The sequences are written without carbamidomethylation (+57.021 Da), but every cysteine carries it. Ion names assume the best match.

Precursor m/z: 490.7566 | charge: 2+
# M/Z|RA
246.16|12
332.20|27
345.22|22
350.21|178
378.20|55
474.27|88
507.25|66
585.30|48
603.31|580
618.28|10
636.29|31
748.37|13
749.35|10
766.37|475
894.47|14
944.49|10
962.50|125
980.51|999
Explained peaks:
246.16,y2 +AR
345.22,y3 +V
474.27,y4 +E
603.31,y5 +E
766.37,y6 +Y
378.20,b2 +K[+86.0368]Y
507.25,b3 +E
636.29,b4 +E
585.30,y5-18
748.37,y6-18
749.35,y6-17
618.28,b4-18
350.21,a2
980.51,prec
Top candidate: K[+86.0368]YEEVAR, highly likely
Mods: hydroxyisobutyrylation on K1
Monoisotopic mass: 979.4975 Da
Mass error: +1.2 ppm
Bond coverage: 5 of 6
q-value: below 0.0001
Neutral mass: 979.499 Da
Stretches of unproven order: A6-R7

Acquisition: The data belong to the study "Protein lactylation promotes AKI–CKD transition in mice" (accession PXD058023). Sample from Mus musculus. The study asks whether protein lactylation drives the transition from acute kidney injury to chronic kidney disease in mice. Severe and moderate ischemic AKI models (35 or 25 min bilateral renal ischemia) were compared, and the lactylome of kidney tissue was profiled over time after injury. Conditions of this sample: material: kidney. Cleavage enzyme: trypsin. Acquisition instrument: timsTOF Pro. Multiply charged fragments may be listed at their singly charged m/z, since the data were charge-deconvoluted.